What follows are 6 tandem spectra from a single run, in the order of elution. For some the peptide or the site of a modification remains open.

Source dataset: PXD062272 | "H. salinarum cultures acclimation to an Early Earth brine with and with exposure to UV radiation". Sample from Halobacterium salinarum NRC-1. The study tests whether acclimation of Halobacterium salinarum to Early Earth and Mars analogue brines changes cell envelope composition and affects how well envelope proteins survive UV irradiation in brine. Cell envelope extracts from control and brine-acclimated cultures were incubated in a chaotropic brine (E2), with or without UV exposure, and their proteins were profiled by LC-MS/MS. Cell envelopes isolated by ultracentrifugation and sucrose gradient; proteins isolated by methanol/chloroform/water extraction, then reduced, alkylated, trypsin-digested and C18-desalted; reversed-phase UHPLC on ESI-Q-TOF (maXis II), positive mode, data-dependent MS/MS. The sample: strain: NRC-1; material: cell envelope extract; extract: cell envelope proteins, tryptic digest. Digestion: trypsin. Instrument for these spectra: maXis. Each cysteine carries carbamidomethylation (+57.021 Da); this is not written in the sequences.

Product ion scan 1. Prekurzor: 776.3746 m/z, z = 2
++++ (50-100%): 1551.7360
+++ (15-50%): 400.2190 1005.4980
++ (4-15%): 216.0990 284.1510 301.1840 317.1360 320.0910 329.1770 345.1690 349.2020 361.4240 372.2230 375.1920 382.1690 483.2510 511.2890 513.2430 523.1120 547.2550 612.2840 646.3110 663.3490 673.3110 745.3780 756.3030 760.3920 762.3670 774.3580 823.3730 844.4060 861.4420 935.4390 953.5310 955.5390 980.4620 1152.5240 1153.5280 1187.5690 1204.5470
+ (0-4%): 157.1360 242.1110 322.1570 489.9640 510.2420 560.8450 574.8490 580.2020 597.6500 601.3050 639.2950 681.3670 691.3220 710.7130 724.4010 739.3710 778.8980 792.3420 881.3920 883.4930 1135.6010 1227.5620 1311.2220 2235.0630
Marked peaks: 349.2020 y3, 663.3490 y5, 760.3920 y6, 861.4420 y7, 1005.4980 y9, 1152.5240 y10, 612.2840 y11 2+, 216.0990 b3, 329.1770 b4, 400.2190 b5, 547.2550 b6, 792.3420 b9, 646.3110 y5-NH3, 844.4060 y7-NH3, 483.2510 b6-CH4SO, 774.3580 b9-H2O, 301.1840 a4, 372.2230 a5, 1551.7360 prec, 513.2430 internal TPWQ, 1153.5280 y10 isotope
Candidate: SGALAM(ox)GSTPWQTTK, probability 0.99
PTMs: oxidation on M6 | Formula: C66H106N18O23S | Neutral mass: 1550.735 Da | Order not shown by the fragments: S1-A3, G7-S8, W11-Q12, T13-K15

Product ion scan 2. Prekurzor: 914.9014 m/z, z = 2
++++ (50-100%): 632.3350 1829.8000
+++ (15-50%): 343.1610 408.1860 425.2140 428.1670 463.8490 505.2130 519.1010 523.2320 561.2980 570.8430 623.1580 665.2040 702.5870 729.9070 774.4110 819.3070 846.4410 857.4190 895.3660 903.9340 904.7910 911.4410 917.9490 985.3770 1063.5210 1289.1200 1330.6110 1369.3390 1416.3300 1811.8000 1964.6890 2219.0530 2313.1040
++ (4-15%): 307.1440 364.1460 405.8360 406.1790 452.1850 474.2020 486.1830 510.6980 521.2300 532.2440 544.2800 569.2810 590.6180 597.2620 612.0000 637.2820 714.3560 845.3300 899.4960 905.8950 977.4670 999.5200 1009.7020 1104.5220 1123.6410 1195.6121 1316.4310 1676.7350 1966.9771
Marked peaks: 561.2980 y5, 632.3350 y6, 774.4110 y8, 1063.5210 y11, 544.2800 y5-NH3, 999.5200 y11-CH4SO, 905.8950 prec-H2O 2+
Candidate: AAEYSDEM(ox)AAAAAGDLTR, probability 0.60
Neutral mass: 1827.788 Da

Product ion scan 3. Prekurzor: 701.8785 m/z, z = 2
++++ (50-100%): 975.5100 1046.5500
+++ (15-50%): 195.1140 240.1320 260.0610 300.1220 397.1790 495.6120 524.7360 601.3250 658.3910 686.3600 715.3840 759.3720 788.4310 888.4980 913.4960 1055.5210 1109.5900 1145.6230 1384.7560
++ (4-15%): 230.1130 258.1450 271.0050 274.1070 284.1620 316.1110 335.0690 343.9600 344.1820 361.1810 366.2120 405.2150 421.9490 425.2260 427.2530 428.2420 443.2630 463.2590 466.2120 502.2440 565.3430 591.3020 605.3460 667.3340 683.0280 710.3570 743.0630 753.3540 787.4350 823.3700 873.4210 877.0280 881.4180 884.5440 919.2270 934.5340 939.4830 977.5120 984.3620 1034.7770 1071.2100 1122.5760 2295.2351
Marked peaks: 361.1810 y3, 658.3910 y6, 787.4350 y7, 975.5100 y9, 1046.5500 y10, 1145.6230 y11, 258.1450 b3, 428.2420 b5, 240.1320 b3-H2O, 344.1820 internal TEL, 427.2530 internal ELAI
Candidate: GTVVASTELAIEGR, probability 0.90
PTMs: none | Formula: C59H103N17O22 | Neutral mass: 1401.742 Da | Order not shown by the fragments: G1-V3, S6-T7, L9-I11, E12-R14

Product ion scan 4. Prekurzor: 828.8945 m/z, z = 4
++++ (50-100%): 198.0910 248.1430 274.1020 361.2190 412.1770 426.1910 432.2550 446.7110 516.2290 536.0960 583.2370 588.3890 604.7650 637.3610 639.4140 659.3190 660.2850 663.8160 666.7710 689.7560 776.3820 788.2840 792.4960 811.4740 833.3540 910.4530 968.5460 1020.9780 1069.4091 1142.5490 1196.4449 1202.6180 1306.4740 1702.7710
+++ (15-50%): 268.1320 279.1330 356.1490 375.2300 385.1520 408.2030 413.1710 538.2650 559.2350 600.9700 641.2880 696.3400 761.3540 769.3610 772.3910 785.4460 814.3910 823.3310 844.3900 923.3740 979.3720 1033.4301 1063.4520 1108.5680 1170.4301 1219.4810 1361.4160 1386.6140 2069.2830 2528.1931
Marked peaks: 361.2190 y3, 432.2550 y4, 776.3820 y8, 1202.6180 y13, 659.3190 y14 2+, 1020.9780 y21 2+, 274.1020 b3, 408.2030 y9-H2O 2+, 426.1910 b5-H2O
Candidate: SADVALTGVEASGGGTTYTISGDAANLGSADAASVR, probability 0.60
Neutral mass: 3311.549 Da

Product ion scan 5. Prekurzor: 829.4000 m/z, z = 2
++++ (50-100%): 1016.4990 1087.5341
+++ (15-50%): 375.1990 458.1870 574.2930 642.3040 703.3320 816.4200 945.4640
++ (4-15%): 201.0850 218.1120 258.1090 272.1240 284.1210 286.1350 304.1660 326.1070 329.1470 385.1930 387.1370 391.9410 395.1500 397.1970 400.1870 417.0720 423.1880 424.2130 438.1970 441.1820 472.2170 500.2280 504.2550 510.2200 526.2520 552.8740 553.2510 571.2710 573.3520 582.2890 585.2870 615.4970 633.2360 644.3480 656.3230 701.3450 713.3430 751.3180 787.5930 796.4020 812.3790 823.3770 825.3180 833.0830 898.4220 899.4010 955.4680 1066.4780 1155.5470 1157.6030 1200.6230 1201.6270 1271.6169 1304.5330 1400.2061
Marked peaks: 304.1660 y2, 375.1990 y3, 574.2930 y5, 703.3320 y6, 816.4200 y7, 945.4640 y8, 1016.4990 y9, 1087.5341 y10, 1200.6230 y11, 258.1090 b3, 458.1870 b5, 571.2710 b6, 642.3040 b7, 713.3430 b8, 955.4680 b10, 1155.5470 b12, 553.2510 b6-H2O, 201.0850 internal AE, 272.1240 internal AEA, 329.1470 internal EAQ, 1201.6270 y11 isotope
Candidate: ADAEALAAELEAQAER, probability 0.98
PTMs: none | Formula: C68H112N20O28 | Neutral mass: 1656.785 Da | Order not shown by the fragments: A1-A3, E4-A5, E15-R16

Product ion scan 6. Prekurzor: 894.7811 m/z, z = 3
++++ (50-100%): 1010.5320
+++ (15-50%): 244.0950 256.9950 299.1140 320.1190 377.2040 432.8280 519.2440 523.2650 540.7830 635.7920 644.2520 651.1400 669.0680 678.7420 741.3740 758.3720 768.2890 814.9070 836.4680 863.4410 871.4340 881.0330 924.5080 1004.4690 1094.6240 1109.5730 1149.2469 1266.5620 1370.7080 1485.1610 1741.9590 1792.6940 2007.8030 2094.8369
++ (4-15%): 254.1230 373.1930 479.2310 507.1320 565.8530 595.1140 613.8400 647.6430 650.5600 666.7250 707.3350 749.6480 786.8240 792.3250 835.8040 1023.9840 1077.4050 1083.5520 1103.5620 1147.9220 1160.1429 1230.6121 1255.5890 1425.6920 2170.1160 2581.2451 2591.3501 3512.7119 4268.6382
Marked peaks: 523.2650 y5, 836.4680 y8, 1010.5320 y10, 244.0950 b3, 792.3250 b8, 1004.4690 b10
Candidate: GADTFDQGVIDGIVNAVSSISLFSGGR, probability 0.90
PTMs: none | Formula: C116H184N32O41 | Neutral mass: 2681.321 Da | Order not shown by the fragments: G1-D3, T4-G8, V9-I10, D11-V17, I20-L22, F23-R27